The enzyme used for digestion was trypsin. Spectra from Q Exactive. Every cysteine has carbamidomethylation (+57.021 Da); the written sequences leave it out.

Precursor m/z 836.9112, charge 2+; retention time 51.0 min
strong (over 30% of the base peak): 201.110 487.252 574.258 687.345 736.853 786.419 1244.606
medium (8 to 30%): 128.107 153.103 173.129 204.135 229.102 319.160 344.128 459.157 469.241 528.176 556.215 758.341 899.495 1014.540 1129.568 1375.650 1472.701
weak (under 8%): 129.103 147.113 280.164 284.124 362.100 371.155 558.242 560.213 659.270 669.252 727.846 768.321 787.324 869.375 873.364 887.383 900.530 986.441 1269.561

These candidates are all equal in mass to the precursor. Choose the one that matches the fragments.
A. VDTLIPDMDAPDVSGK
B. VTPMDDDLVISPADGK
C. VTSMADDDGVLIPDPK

B, peptide VTPMDDDLVISPADGK.

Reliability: almost certain
Fragment ions: y1-H2O at 129.103 | y1 at 147.113 | a2 at 173.129 | y2 at 204.135 | b3-H2O at 280.164 | internal PAD at 284.124 | y3 at 319.160 | internal PMD at 344.128 | internal MDD at 362.100 | internal SPAD at 371.155 | internal PMDD at 459.157 | y5-H2O at 469.241 | y5 at 487.252 | b6 at 659.270 | y14-H2O 2+ at 727.846 | y14 2+ at 736.853 | b8-H2O at 869.375 | b8 at 887.383 | b9 at 986.441 | y10 at 1014.540 | y11 at 1129.568 | y12 at 1244.606 | y13 at 1375.650 | y14 at 1472.701